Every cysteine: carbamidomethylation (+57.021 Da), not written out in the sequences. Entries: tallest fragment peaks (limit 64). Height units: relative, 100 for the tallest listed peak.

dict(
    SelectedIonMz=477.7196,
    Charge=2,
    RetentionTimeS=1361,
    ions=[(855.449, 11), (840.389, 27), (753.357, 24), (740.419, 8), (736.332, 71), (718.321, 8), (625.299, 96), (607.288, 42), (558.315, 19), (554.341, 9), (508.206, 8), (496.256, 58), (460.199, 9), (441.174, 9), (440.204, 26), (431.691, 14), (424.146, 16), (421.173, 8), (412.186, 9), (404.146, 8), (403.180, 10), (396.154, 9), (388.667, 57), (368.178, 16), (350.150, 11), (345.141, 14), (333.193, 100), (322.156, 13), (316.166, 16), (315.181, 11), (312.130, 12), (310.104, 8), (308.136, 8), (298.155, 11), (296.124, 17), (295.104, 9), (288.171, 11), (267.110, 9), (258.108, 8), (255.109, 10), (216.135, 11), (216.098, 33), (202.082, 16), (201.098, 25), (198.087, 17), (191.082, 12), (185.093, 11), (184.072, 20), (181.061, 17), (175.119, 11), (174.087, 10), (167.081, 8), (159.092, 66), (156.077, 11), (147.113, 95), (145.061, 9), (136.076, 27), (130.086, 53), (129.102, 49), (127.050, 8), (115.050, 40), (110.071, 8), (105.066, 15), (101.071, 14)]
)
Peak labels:
147.113	y_1
333.193	y_2
496.256	y_3
625.299	y_4
753.357	y_5
840.389	y_6
115.050	b_2
202.082	b_3
129.102	y_1-H2O
130.086	y_1-NH3
315.181	y_2-H2O
316.166	y_2-NH3
607.288	y_4-H2O
736.332	y_5-NH3
368.178	y_5-H2O++
412.186	y_6-NH3++
440.204	y_7-H2O++
184.072	b_3-H2O
312.130	b_4-H2O
441.174	b_5-H2O
174.087	a_3
127.050	int(GS-H2O)
145.061	int(GS)
198.087	int(SQ-H2O)
216.098	int(SQ)
258.108	int(QE)
322.156	int(YW-CO)
345.141	int(SQE)
350.150	int(YW)
421.173	int(QEY)
508.206	int(SQEY)
101.071	imm Q
136.076	imm Y
159.092	imm W
Plausible peptides:
- GGSQEYWK 99%
Modifications: none | Mass error: +0.4 ppm | Share of listed intensity explained: 73% | Bonds covered: 6 of 7 | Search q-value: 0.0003 | Protein match: Hypothetical lipoprotein (Fjoh_3186, A5FF13) | Protein positions: 238-245 | Measured neutral mass: 953.425 Da | Order not shown by the fragments: none

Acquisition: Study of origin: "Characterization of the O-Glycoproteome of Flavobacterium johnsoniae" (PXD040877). organism=Flavobacterium johnsoniae UW101. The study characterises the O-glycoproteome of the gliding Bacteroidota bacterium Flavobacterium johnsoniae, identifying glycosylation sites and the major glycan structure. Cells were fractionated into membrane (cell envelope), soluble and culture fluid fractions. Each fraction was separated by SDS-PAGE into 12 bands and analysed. Recorded for this sample: strain: UW101; extract: SDS-PAGE gel bands, trypsin digest. Digestion: trypsin. Acquisition instrument: Orbitrap Fusion Lumos.